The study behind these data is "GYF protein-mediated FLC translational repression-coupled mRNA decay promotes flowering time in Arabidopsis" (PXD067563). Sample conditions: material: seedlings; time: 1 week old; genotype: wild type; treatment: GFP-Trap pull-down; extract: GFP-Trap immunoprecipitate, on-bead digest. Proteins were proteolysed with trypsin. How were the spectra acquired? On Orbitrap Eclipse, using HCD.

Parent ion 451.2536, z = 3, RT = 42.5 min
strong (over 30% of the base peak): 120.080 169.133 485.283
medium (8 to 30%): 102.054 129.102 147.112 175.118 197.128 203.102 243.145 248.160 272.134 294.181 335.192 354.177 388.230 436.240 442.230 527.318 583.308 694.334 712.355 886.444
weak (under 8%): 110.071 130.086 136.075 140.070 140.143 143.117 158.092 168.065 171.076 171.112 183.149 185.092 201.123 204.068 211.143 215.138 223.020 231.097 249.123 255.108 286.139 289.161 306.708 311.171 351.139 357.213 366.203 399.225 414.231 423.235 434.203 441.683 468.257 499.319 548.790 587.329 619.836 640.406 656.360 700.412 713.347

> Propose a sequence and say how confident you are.
IKDLGLEFTSTK
Reliability: near certain, 99%

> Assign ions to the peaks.
* 147.112 = y1
* 248.160 = y2
* 335.192 = y3
* 436.240 = y4
* 583.308 = y5
* 712.355 = y6
* 619.836 = y11++
* 357.213 = b3
* 527.318 = b5
* 640.406 = b6
* 129.102 = y1-H2O
* 130.086 = y1-NH3
* 694.334 = y6-H2O
* 286.139 = internal DLG
* 399.225 = internal DLGL
* 414.231 = internal KDLG
* 102.054 = immonium E
* 120.080 = immonium F

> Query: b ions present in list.
b3, b5 and b6.

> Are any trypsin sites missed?
Yes, 1: after K2.